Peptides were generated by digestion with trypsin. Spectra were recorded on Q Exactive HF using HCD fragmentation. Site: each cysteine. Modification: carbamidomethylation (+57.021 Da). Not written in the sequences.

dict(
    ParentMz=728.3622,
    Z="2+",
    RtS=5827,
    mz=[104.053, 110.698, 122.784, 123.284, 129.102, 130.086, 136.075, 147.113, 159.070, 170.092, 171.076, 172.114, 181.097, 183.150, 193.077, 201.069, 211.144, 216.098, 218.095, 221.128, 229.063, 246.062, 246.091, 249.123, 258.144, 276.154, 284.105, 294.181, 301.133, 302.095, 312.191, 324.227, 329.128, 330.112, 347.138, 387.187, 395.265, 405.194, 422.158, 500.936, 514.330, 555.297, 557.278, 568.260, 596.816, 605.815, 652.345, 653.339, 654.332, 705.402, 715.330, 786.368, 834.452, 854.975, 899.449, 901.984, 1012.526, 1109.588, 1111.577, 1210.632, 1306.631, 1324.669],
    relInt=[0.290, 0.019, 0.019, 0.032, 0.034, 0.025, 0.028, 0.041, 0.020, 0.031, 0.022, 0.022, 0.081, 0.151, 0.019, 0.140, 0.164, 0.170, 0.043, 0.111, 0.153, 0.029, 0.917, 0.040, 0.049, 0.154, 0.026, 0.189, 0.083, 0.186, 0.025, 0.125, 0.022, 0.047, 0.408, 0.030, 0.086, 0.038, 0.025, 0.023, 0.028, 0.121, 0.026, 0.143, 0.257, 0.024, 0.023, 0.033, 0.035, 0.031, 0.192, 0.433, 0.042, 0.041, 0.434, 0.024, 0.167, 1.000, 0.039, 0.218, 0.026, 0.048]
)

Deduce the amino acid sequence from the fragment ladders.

Precursor record: m/z 728.3622 | charge 2+ | neutral mass 1454.710 Da.

y series, C-terminal end first, starting from the mass of water plus a proton (19.018):
y1 147.113: +128.095 = K
y2 276.154: +129.041 = E
y3 405.194: +129.040 = E
y4 568.260: +163.066 = Y
y5 715.330: +147.070 = F
y6 786.368: +71.038 = A
y7 899.449: +113.081 = L/I
y8 1012.526: +113.077 = L/I
y9 1109.588: +97.062 = P
y10 1210.632: +101.044 = T
y11 1324.669: +114.037 = N
From the last y ion to the whole peptide (MH+): 131.05 = M

b ladder (N-terminus first), start = proton (1.007):
b2 246.091: +245.084 = a gap consistent with M + N
b3 347.138: +101.047 = T
b5 557.278: +210.140 = a gap consistent with L/I + P

matched_peptide = MNTPLLAFYEEK; calculated_mass = 1454.712 Da. The masses do not tell L from I, so that choice is not read from the ladders.

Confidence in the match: confident
Interpreted peaks:
147.11	y1
276.15	y2
405.19	y3
568.26	y4
715.33	y5
786.37	y6
899.45	y7
1012.53	y8
1109.59	y9
555.30	y9²⁺
1210.63	y10
605.82	y10²⁺
1324.67	y11
246.09	b2
347.14	b3
557.28	b5
129.10	y1-H2O
130.09	y1-NH3
258.14	y2-H2O
387.19	y3-H2O
596.82	y10-H2O²⁺
654.33	y11-NH3²⁺
229.06	b2-NH3
329.13	b3-H2O
330.11	b3-NH3
652.35	b6-H2O
653.34	b6-NH3
218.10	a2
183.15	int PL-CO
211.14	int PL
216.10	int NT
294.18	int TPL-H2O
312.19	int TPL
324.23	int PLL
395.27	int PLLA
422.16	int YEE
104.05	M immonium
136.08	Y immonium